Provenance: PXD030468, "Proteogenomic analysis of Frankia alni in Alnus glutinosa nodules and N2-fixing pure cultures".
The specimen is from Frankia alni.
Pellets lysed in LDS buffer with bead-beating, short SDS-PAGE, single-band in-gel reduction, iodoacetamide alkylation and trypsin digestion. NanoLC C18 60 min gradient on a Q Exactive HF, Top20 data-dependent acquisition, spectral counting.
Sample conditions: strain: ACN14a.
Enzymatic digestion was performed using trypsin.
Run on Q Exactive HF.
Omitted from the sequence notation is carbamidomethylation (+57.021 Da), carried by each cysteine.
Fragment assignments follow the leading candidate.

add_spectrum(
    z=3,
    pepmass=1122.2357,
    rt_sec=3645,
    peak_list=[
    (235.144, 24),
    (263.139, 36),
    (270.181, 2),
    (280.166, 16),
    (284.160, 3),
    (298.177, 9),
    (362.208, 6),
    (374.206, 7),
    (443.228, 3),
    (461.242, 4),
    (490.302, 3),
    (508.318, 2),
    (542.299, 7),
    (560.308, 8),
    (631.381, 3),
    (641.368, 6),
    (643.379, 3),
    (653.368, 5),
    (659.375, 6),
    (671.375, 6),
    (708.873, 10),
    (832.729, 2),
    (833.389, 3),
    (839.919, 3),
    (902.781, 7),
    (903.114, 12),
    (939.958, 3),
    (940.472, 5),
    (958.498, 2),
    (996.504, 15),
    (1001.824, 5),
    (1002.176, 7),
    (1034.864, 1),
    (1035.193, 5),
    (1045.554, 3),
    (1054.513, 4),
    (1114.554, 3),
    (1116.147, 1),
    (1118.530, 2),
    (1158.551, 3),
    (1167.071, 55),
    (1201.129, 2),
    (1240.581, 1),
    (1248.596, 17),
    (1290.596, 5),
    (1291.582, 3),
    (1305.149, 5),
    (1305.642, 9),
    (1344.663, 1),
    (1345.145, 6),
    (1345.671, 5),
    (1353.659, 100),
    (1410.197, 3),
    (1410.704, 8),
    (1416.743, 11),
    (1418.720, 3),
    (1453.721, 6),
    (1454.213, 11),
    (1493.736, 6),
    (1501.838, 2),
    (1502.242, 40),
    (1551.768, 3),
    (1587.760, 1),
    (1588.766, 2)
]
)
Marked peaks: 1416.743 (y13), 708.873 (y13++), 839.919 (y15++), 939.958 (y17++), 996.504 (y18++), 1118.530 (y20++), 1167.071 (y21++), 1248.596 (y22++), 1305.149 (y23++), 1353.659 (y24++), 1410.197 (y25++), 1453.721 (y26++), 1502.242 (y27++), 1551.768 (y28++), 1034.864 (y28+++), 263.139 (b2), 362.208 (b3), 659.375 (b6), 1158.551 (y21-NH3++), 1344.663 (y24-H2O++), 1345.145 (y24-NH3++), 1493.736 (y27-NH3++), 641.368 (b6-H2O), 235.144 (a2), 631.381 (a6), 280.166 (int PSL-H2O), 284.160 (int VPS), 298.177 (int PSL), 374.206 (int PLY), 461.242 (int LAEF), 671.375 (int PSLPLY), 1305.642 (y23++ isotope), 1410.704 (y25++ isotope), 1454.213 (y26++ isotope)
Best candidate: YVVPSLPLYPEDLAEFDGNREATVAAMIQR - 0.90
Mods: none | Calculated mass: 3363.6809 Da | Mass error: +1.3 ppm | Explained intensity: 79% | Cleavages seen: 13 of 29 | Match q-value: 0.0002 | From protein: Proteasome-associated ATPase (arc, Q0RLU1) | Residues: 443-472 | Protein's organism: Frankia alni